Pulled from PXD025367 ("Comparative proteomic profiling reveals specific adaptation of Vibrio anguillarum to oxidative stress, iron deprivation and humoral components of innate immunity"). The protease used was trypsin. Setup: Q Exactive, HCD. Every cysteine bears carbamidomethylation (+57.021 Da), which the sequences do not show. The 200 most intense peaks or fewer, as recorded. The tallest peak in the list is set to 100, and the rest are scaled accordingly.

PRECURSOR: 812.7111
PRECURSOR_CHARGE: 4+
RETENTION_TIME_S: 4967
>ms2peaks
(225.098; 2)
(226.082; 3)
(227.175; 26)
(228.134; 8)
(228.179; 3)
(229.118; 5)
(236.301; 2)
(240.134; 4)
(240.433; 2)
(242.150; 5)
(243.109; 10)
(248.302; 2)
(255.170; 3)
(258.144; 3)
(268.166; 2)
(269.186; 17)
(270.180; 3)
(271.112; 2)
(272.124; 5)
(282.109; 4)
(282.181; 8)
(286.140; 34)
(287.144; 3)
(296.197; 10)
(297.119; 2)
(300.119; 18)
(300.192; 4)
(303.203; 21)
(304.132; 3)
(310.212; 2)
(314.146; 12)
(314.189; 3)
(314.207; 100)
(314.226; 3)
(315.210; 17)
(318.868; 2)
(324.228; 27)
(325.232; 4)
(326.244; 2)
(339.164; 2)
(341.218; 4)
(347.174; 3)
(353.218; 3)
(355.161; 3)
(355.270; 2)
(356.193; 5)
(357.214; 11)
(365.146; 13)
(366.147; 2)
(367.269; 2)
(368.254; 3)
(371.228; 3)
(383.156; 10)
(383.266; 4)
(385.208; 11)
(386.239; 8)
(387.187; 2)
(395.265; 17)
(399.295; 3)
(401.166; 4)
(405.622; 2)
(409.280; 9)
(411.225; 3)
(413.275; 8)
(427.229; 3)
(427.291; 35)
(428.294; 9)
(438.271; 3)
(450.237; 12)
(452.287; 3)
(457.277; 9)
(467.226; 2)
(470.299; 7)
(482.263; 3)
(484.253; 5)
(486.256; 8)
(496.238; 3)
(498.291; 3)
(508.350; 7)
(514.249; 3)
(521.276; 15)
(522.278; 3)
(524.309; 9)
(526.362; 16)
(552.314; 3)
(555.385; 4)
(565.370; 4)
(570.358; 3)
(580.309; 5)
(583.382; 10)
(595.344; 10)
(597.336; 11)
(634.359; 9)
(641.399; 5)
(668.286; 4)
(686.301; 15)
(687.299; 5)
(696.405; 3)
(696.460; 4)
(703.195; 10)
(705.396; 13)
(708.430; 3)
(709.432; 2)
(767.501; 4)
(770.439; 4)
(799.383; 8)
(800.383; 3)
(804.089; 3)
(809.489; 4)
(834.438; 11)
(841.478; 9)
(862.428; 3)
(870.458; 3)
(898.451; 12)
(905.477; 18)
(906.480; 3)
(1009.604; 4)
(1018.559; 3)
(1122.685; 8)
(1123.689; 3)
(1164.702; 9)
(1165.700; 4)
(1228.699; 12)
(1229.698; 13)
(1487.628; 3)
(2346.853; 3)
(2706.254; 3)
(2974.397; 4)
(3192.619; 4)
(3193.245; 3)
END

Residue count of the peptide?
The peptide has 32 residues.

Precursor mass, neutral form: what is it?
Neutral mass: 3246.815 Da; formula: (m/z − 1.00728) × 4.

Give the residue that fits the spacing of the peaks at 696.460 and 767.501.
The two peaks differ by 71.041; this matches alanine (A), residue mass 71.037.

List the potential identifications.
  SLILVGLAQNLPDSTLGDLVPLIAEALAM[Oxidation]GVK (confidence 99%)

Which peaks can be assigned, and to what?
y3 303.203, y4 450.237, y5 521.276, y6 634.359, y7 705.396, y8 834.438, y9 905.477, y10 1018.559, y12 1228.699, b3 314.207, b4 427.291, b5 526.362, b6 583.382, b7 696.460, b8 767.501, b10 1009.604, b11 1122.685, y4-CH4SO 386.239, y5-CH4SO 457.277, y6-CH4SO 570.358, y7-CH4SO 641.399, y8-CH4SO 770.439, y9-CH4SO 841.478, y12-CH4SO 1164.702, b3-H2O 296.197, b4-H2O 409.280, b5-H2O 508.350, b6-H2O 565.370, a4 399.295, a6 555.385, internal GLA 242.150, internal LVG 270.180, internal AEA 272.124, internal PDS-H2O 282.109, internal LGD 286.140, internal PDS 300.119, internal M[Oxidation]GV 304.132, internal LVP 310.212, internal AQN 314.146, internal PLI 324.228, internal ILV 326.244, internal VGLA 341.218, internal QNL 356.193, internal ILVG 383.266, internal GDLV 385.208, internal TLGD 387.187, internal PLIA 395.265, internal PDST 401.166, internal LAQN 427.229, internal PDSTL 514.249, internal PLIAE 524.309, internal PLIAEA 595.344, internal LGD iso1 287.144, b3 iso1 315.210, internal PLI iso1 325.232, b4 iso1 428.294, y5 iso1 522.278, y9 iso1 906.480, b11 iso1 1123.689, y12-CH4SO iso1 1165.700, y12 iso1 1229.698